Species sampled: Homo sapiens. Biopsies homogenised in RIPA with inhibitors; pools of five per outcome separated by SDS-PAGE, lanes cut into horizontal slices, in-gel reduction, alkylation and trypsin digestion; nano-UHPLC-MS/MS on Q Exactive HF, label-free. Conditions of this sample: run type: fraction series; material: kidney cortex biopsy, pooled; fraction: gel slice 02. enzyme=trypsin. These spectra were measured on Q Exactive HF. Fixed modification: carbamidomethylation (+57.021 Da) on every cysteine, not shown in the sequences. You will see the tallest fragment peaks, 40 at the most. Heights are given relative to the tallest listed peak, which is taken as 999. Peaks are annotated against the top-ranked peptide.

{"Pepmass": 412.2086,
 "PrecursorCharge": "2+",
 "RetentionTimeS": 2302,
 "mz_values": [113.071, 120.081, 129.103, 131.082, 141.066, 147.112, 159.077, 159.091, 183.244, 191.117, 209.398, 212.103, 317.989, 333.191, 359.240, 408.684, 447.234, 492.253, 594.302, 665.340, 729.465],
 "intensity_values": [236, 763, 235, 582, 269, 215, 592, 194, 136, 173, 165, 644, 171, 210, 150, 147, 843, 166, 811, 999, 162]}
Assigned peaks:
- 120.081: imm(F)
- 129.103: y1-H2O
- 131.082: a2
- 141.066: b2-H2O
- 147.112: y1
- 159.077: b2
- 159.091: imm(W)
- 212.103: b3-H2O
- 333.191: y2
- 447.234: y4
- 594.302: y5
- 665.340: y6
Potential peptides:
  GTAFGGWK (0.99)
Error: +0.3 ppm; Cleavages seen: 5 of 7; Precursor neutral mass: 822.403 Da; Order not fixed by the main ion series: G1-T2